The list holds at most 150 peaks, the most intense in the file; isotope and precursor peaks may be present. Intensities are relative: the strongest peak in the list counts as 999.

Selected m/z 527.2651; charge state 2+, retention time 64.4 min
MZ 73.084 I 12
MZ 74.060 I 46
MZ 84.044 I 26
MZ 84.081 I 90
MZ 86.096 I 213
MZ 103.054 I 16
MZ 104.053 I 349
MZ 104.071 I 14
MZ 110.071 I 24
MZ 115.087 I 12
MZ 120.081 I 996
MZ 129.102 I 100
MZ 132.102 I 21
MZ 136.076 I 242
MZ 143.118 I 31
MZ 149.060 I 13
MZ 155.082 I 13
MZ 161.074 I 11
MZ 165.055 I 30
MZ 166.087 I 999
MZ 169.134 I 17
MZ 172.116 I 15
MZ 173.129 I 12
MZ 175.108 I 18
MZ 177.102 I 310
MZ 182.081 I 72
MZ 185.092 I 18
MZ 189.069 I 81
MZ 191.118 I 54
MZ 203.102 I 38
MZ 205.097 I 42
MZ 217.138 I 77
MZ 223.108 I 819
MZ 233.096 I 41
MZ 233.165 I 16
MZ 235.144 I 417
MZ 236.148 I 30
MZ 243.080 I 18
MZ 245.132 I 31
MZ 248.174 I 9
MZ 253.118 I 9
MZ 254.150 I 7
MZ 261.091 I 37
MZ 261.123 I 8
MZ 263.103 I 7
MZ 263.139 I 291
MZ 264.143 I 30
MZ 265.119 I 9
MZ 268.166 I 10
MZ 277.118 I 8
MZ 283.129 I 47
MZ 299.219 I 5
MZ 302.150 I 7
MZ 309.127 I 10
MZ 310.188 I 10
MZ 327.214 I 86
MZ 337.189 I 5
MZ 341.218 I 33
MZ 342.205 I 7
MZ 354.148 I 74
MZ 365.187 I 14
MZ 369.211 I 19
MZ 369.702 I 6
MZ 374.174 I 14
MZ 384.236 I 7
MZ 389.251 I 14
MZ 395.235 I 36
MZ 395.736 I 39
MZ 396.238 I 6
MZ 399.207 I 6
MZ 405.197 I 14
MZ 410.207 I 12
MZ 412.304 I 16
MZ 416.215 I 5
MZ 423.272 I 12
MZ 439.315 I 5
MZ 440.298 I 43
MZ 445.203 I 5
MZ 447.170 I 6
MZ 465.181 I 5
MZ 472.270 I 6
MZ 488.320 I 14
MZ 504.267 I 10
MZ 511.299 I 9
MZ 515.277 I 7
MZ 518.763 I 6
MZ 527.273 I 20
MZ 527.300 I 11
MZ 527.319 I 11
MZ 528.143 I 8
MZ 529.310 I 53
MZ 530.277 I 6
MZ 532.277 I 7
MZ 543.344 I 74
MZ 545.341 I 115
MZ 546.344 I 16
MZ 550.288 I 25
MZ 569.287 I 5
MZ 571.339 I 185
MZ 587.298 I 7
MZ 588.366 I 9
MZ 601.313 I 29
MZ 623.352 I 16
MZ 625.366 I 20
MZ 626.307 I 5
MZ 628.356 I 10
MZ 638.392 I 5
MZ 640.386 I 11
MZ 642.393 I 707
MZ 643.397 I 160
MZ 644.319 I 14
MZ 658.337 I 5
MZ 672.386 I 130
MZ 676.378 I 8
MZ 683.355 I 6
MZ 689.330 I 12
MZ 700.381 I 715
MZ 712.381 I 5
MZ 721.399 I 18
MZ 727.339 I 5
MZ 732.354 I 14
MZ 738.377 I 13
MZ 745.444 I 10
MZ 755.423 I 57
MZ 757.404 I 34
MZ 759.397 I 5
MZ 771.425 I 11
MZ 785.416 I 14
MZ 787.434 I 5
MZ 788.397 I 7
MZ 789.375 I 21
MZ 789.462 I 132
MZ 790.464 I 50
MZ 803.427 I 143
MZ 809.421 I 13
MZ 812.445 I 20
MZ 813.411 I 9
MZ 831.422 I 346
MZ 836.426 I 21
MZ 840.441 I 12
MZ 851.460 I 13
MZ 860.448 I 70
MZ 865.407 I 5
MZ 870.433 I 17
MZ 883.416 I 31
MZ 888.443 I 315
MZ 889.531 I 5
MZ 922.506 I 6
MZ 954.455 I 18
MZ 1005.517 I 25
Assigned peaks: 166.087 y1+ +F, 223.108 y2+ +G, 354.148 y3+ +M, 883.416 y7+, 954.455 y8+ +A, 327.214 b3+ +VAR, 440.298 b4+ +L, 571.339 b5+ +M, 700.381 b6+ +E, 831.422 b7+ +M, 416.215 b7++, 888.443 b8+ +G, 205.097 y2-H2O+, 465.181 y4-H2O+, 865.407 y7-H2O+, 310.188 b3-NH3+, 423.272 b4-NH3+, 683.355 b6-NH3+, 813.411 b7-H2O+, 870.433 b8-H2O+, 143.118 a2+, 299.219 a3+, 412.304 a4+, 543.344 a5+, 672.386 a6+, 803.427 a7+, 860.448 a8+, 161.074 internal-MG-CO, 189.069 internal-MG, 217.138 internal-LM-CO, 233.096 internal-ME-CO, 243.080 internal-ME-H2O, 245.132 internal-LM, 261.091 internal-ME, 374.174 internal-LME, 472.270 internal-ARLM, 530.277 internal-RLME, 84.044 imm(E-H2O), 86.096 imm(L/I), 104.053 imm(M), 120.081 imm(F)
Peptide call: VARLMEMGF
Estimated probability: 99%
Modified residues: none
Theoretical neutral mass: 1052.5147 Da
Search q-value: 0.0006
Source protein: Ubiquitin-associated domain-containing protein 2 (UBAC2, Q8NBM4)
Observed mass: 1052.516 Da
Order not fixed by the main ion series: none
Another precursor seems to contribute: YVFPGVTRL (2+), giving 132.102 y1+, 263.139 b2+, 389.251 y3+, 410.207 b3+, 488.320 y4+, 545.341 y5+, 642.393 y6+, 789.462 y7+

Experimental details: The study's record names Homo sapiens and Human immunodeficiency virus 1. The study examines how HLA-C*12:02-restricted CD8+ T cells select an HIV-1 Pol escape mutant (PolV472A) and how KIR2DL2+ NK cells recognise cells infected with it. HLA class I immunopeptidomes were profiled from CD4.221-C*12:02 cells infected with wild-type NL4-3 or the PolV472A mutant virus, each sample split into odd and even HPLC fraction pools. The sample: strain: CD4.221-C*12:02; material: B lymphoblastoid cells; treatment: HIV-1 NL4-3 PolV472A infection; genotype: virus Pol V472A mutant; time: 3 days post infection; extract: HLA class I peptides (W6/32 immunoprecipitation); fraction: even fraction pool. No protease was added before measurement. Instrument for these spectra: Q Exactive HF.